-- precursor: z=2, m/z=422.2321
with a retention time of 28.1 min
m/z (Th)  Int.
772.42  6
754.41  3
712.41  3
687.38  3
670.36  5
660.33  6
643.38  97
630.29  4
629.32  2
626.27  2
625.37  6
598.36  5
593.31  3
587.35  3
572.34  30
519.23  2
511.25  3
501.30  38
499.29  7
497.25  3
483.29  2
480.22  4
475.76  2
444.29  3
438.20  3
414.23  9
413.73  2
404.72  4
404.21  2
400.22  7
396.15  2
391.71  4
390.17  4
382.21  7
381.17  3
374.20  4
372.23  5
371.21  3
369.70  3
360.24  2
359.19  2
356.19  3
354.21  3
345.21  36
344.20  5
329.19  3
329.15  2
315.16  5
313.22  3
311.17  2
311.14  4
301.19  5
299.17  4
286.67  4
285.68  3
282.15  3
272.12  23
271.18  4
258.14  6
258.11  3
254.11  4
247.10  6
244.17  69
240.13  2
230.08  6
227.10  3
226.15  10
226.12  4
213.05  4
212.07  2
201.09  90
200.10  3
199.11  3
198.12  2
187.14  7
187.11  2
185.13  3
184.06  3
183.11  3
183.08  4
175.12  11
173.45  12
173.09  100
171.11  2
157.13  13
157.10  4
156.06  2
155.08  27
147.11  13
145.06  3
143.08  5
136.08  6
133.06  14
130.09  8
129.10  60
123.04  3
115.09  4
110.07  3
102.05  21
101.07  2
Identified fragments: 173.09 -> a2, 643.38 -> y7, 201.09 -> b2, 244.17 -> y2, 129.10 -> y1-H2O, 501.30 -> y5, 345.21 -> y3, 572.34 -> y6, 272.12 -> b3, 102.05 -> imm E, 147.11 -> y1, 226.15 -> y2-H2O, 130.09 -> y1-NH3, 625.37 -> y7-H2O, 258.14 -> internal-GVT, 772.42 -> y8, 143.08 -> internal-AA, 183.08 -> b2-H2O, 115.09 -> internal-AA-CO, 157.10 -> internal-GV, 286.67 -> y6^2+, 254.11 -> b3-H2O, 299.17 -> internal-AAGV, 200.10 -> internal-AAG, 754.41 -> y8-H2O, 199.11 -> internal-TP, 240.13 -> internal-GVT-H2O, 171.11 -> internal-TP-CO, 483.29 -> y5-H2O, 329.15 -> internal-EAAG
Top hit: AEAAGVTPK
ID confidence: near certain, 99%
Next best: none in contention
Elemental formula: C36H62N10O13 | Calculated monoisotopic mass: 842.4498 Da | Precursor mass error: -0.2 ppm | Matched intensity: 68% | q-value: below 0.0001 | Protein match: Methionine--tRNA ligase (metG, A0ABV2FWE5) | Precursor neutral mass: 842.450 Da

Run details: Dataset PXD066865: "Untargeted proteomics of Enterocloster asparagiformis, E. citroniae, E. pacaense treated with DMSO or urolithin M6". Experimental condition: material: cell lysate; treatment: vehicle (DMSO); time: 4 h. Digestion was done with trypsin. Acquired on Orbitrap Fusion.